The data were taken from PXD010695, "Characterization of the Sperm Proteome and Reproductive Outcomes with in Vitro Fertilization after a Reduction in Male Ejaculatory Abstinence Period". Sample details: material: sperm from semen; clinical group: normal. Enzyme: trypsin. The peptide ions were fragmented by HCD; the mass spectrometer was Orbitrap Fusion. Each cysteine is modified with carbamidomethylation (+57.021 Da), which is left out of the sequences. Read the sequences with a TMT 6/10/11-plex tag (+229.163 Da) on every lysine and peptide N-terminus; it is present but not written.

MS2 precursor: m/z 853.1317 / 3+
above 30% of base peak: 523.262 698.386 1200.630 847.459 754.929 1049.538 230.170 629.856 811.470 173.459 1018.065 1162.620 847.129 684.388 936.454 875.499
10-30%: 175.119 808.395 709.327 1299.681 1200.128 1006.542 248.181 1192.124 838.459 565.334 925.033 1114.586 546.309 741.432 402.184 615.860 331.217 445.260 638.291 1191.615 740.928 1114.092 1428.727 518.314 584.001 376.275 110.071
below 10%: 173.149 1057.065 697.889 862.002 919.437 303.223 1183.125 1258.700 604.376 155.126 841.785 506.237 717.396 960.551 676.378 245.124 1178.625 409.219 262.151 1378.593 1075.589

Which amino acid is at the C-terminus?
It is arginine (R).

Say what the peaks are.
175.119: y1 +R, 262.151: y2 +S, 409.219: y3 +F, 523.262: y4 +N, 638.291: y5 +D, 709.327: y6 +A, 808.395: y7 +V, 936.454: y8 +Q, 1049.538: y9 +L, 1162.620: y10 +L, 1299.681: y11 +H, 1428.727: y12 +E, 1006.542: y15^2 +PKE, 1057.065: y16^2 +T, 1114.092: y17^2 +N, 331.217: b1 +T, 445.260: b2 +N, 546.309: b3 +T, 565.334: b6^2 +PKE, 1258.700: b7 +E, 629.856: b7^2, 698.386: b8^2 +H, 754.929: b9^2 +L, 811.470: b10^2 +L, 875.499: b11^2 +Q, 925.033: b12^2 +V, 960.551: b13^2 +A, 1018.065: b14^2 +D, 245.124: y2-NH3, 506.237: y4-NH3, 1183.125: b17-H2O^2, 303.223: a1, 518.314: a3, 847.129: parent-H2O^3, 847.459: parent-NH3^3, 110.071: imm. H, 230.170: cleaved tag, 1114.586: y17^2 isotope

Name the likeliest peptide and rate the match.
TNTPKEEHLLQVADNFSR (prob. 0.99)